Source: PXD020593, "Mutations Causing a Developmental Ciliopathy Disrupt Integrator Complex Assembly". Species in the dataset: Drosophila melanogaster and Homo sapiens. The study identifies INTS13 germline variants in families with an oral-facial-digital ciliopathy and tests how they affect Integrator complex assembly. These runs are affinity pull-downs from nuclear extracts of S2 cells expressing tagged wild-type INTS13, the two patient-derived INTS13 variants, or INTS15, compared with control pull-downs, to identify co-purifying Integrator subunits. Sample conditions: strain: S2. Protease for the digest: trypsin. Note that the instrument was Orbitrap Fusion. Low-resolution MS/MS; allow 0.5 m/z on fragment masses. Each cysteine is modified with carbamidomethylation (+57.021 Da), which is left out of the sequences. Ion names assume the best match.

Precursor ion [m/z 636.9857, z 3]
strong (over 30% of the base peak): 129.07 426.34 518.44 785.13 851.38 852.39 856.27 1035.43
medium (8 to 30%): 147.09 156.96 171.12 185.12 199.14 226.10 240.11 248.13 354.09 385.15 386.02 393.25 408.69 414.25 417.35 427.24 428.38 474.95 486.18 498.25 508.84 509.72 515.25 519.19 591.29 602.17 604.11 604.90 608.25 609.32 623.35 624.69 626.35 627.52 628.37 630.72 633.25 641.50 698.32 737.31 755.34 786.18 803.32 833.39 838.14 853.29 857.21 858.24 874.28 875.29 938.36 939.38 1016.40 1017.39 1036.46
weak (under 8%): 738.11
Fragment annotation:
y1 147.09
y2 248.13
y3 385.15
y4 498.25
y5 626.35
y7 851.38
y7++ 426.34
y8 938.36
y9 1035.43
y9++ 518.44
y17++ 856.27
b2 199.14
b5 515.25
b6 602.17
b9 803.32
b10 874.28
b11++ 486.18
y1-H2O 129.07
y5-NH3 609.32
y6-NH3 737.31
y7-H2O 833.39
b14-H2O++ 633.25
a2 171.12
y14++ or b8-H2O 698.32
y7 iso1 852.39
b10 iso1 875.29
y8 iso1 939.38
y9 iso1 1036.46
Likeliest peptide: TPTSQSGGSAPSPQQIHTK (almost certain)
Mass error: +0.8 ppm | Matched intensity: 59% | Bond coverage: 12 of 18 | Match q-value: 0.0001 | From protein: SANT domain protein SMRTER (Smr, Q9U4I2) | Position in protein: 2990-3008 | Species: Drosophila melanogaster | Precursor neutral mass: 1907.935 Da | Order not shown by the fragments: T1-P2, T3-Q5, G7-S9, P13-Q14